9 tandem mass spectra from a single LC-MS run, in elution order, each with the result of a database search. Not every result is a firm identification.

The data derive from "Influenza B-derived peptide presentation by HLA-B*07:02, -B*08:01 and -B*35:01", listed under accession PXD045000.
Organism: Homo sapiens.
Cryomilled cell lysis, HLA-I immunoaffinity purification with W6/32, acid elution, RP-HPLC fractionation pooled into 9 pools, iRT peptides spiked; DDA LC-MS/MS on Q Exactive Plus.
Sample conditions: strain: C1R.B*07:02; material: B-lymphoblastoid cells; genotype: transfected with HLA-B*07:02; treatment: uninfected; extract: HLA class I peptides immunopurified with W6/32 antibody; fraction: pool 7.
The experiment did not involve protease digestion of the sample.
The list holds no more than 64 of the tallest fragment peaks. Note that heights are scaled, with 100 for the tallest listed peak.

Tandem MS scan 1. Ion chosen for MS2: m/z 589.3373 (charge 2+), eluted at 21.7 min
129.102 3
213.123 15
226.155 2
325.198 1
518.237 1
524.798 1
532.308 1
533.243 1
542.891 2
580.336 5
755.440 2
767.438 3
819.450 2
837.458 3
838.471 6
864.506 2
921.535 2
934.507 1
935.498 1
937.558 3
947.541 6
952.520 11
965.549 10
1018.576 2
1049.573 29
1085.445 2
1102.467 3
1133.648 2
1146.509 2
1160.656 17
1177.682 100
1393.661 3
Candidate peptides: {"KPNATRPVTPP": 0.99}
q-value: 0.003
Source protein: Serine/threonine-protein phosphatase PP1-gamma catalytic subunit (PPP1CC, P36873)
Protein positions: 303-313
Ion assignments: 213.12 is y2; 767.44 is y7; 838.47 is y8; 952.52 is y9; 1049.57 is y10; 226.16 is b2; 864.51 is b8; 965.55 is b9; 934.51 is y9-H2O; 935.50 is y9-NH3; 947.54 is b9-H2O; 937.56 is a9; 580.34 is prec-H2O(2+)

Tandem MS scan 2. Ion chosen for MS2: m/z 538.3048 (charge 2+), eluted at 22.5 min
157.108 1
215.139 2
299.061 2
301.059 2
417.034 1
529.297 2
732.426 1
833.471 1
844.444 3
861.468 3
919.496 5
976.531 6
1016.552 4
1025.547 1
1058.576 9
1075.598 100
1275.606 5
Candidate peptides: {"RPAGPPREPV": 0.90}
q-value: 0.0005
Source protein: NFATC2-interacting protein (NFATC2IP, Q8NCF5)
Protein positions: 98-107
Ion assignments: 215.14 is y2; 919.50 is y9; 732.43 is b7; 861.47 is b8; 844.44 is b8-NH3; 833.47 is a8; 529.30 is prec-H2O(2+); 1075.60 is prec

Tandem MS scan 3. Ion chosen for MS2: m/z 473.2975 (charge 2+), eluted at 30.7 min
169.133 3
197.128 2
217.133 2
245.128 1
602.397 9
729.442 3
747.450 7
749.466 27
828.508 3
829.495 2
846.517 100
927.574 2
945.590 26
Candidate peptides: {"VPFKRLSV": 0.99}
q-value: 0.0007
Source protein: Ragulator complex protein LAMTOR4 (LAMTOR4, Q0VGL1)
Protein positions: 61-68
Ion assignments: 602.40 is y5; 749.47 is y6; 846.52 is y7; 197.13 is b2; 828.51 is b7; 829.50 is y7-NH3; 169.13 is a2; 945.59 is prec; 217.13 is internal PF-CO; 245.13 is internal PF; 729.44 is internal PFKRLS

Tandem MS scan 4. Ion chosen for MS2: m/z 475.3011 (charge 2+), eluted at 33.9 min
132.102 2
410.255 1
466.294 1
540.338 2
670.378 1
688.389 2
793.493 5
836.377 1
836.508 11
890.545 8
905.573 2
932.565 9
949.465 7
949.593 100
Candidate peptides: {"RPRPPTLL": 0.80, "RPRPPITL": 0.10}
More than one peptide fits the precursor and some of the fragments.
Ion assignments (first sequence): 132.10 is y1; 540.34 is y5; 793.49 is y7; 410.26 is b3; 688.39 is b6-NH3; 466.29 is prec-H2O(2+); 949.59 is prec

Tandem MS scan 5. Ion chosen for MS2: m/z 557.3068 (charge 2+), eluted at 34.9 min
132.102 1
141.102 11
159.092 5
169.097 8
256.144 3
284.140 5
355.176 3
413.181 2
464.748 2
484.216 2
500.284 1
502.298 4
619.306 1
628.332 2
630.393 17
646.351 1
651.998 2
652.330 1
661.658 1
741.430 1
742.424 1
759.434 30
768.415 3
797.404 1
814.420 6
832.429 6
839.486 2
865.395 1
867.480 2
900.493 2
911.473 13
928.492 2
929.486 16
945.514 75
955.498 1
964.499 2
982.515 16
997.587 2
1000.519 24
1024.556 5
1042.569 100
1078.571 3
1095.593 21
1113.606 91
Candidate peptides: {"APWEKRVDL": 0.99}
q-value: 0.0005
Source protein: Divergent protein kinase domain 2A (DIPK2A, Q8NDZ4)
Protein positions: 255-263
Ion assignments: 132.10 is y1; 502.30 is y4; 630.39 is y5; 759.43 is y6; 945.51 is y7; 1042.57 is y8; 169.10 is b2; 355.18 is b3; 484.22 is b4; 768.42 is b6; 867.48 is b7; 982.52 is b8; 741.43 is y6-H2O; 928.49 is y7-NH3; 464.75 is y7-NH3(2+); 1024.56 is y8-H2O; 964.50 is b8-H2O; 141.10 is a2; 839.49 is a7; 1113.61 is prec; 256.14 is internal PW-CO; 284.14 is internal PW; 413.18 is internal PWE; 159.09 is imm. W

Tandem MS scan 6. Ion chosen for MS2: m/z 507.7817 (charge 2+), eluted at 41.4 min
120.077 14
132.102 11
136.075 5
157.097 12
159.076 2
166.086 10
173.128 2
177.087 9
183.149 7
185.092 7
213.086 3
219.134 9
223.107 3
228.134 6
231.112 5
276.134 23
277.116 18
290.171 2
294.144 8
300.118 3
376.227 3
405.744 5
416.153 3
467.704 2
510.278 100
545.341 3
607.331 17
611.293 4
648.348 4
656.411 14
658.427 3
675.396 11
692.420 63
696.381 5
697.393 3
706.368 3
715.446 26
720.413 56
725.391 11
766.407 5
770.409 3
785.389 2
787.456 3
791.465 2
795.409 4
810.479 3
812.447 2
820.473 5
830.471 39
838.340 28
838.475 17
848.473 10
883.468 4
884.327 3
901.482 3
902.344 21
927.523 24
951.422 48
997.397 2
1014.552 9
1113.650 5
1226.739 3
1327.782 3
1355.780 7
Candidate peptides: {"SPDGLRVLSA": 0.99}
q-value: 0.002
Source protein: WD repeat-containing protein 90 (WDR90, Q96KV7)
Protein positions: 667-676
Ion assignments: 177.09 is y2; 290.17 is y3; 545.34 is y5; 658.43 is y6; 715.45 is y7; 830.47 is y8; 927.52 is y9; 185.09 is b2; 300.12 is b3; 725.39 is b7; 838.48 is b8; 159.08 is y2-H2O; 820.47 is b8-H2O; 157.10 is a2; 697.39 is a7; 810.48 is a8; 1014.55 is prec

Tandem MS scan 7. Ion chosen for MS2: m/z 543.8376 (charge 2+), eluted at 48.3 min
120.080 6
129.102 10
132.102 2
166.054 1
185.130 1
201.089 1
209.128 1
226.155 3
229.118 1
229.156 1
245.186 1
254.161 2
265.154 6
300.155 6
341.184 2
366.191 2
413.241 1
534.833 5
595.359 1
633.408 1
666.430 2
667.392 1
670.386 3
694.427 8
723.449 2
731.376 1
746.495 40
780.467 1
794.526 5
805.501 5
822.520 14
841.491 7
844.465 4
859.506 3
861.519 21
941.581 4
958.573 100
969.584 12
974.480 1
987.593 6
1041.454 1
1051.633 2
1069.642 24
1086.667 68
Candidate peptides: {"KPDLRIVFV": 0.99}
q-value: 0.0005
Source protein: PMS1 protein homolog 1 (PMS1, P54277)
Protein positions: 183-191
Ion assignments: 265.15 is y2; 633.41 is y5; 746.50 is y6; 861.52 is y7; 958.57 is y8; 226.16 is b2; 341.18 is b3; 723.45 is b6; 822.52 is b7; 969.58 is b8; 209.13 is b2-NH3; 794.53 is a7; 534.83 is prec-H2O(2+); 1086.67 is prec; 229.12 is internal DL; 595.36 is internal PDLRI; 694.43 is internal PDLRIV; 120.08 is imm. F

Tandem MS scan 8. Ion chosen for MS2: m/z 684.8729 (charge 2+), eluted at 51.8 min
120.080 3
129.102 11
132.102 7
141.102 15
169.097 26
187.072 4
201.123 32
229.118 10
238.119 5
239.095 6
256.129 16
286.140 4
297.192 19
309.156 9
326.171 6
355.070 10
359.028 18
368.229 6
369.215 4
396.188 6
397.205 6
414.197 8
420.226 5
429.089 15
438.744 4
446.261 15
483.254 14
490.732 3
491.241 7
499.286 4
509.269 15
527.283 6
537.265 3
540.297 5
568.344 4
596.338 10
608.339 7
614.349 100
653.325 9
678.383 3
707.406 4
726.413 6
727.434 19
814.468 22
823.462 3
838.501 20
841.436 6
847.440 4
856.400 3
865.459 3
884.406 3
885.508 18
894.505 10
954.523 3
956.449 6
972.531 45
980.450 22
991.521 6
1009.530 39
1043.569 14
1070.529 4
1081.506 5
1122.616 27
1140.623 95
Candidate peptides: {"DLPASASLPAKADL": 0.99}
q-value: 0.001
Source protein: Amino acid transporter heavy chain SLC3A2 (SLC3A2, P08195)
Protein positions: 582-595
Ion assignments: 132.10 is y1; 446.26 is y4; 614.35 is y6; 727.43 is y7; 814.47 is y8; 885.51 is y9; 972.53 is y10; 1043.57 is y11; 1140.62 is y12; 229.12 is b2; 326.17 is b3; 397.21 is b4; 1122.62 is b12; 499.29 is y5-H2O; 596.34 is y6-H2O; 954.52 is y10-H2O; 537.27 is b6-H2O; 201.12 is a2; 369.22 is a4; 141.10 is internal PA-CO; 169.10 is internal PA; 187.07 is internal AD; 238.12 is internal PAS-H2O; 256.13 is internal PAS; 297.19 is internal PAK; 368.23 is internal PAKA; 414.20 is internal PASAS; 483.25 is internal PAKAD; 527.28 is internal PASASL

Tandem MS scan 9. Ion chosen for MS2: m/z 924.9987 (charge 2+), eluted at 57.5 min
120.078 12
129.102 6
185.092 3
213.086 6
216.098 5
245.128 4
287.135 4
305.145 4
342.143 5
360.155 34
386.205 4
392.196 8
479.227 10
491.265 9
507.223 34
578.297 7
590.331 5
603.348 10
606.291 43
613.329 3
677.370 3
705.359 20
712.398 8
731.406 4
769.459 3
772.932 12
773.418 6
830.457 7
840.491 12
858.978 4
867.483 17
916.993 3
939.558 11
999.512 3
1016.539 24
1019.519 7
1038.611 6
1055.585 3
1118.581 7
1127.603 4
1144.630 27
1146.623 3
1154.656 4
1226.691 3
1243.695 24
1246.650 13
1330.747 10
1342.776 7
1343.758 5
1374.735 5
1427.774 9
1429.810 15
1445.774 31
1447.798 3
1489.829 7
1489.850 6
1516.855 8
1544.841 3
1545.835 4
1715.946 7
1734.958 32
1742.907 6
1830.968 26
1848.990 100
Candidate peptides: {"DPFFVVKGEVQKAVNTA": 0.99}
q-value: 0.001
Source protein: Syntaxin-6 (STX6, O43752)
Protein positions: 5-21
Ion assignments: 305.15 is y3; 603.35 is y6; 731.41 is y7; 1016.54 is y10; 1144.63 is y11; 1243.70 is y12; 1342.78 is y13; 1489.83 is y14; 867.48 is y16(2+); 213.09 is b2; 360.16 is b3; 507.22 is b4; 606.29 is b5; 705.36 is b6; 1019.52 is b9; 1118.58 is b10; 1246.65 is b11; 1374.74 is b12; 1445.77 is b13; 1544.84 is b14; 772.93 is b14(2+); 287.14 is y3-H2O; 386.21 is y4-H2O; 999.51 is y10-NH3; 1127.60 is y11-NH3; 1226.69 is y12-NH3; 1715.95 is y16-H2O; 858.98 is y16-NH3(2+); 342.14 is b3-H2O; 1427.77 is b13-H2O; 1742.91 is b16-NH3; 185.09 is a2; 479.23 is a4; 578.30 is a5; 677.37 is a6; 1516.86 is a14; 1848.99 is prec; 216.10 is internal NT; 245.13 is internal PF; 392.20 is internal PFF; 491.27 is internal PFFV; 590.33 is internal PFFVV; 120.08 is imm. F; 1545.84 is b14 13C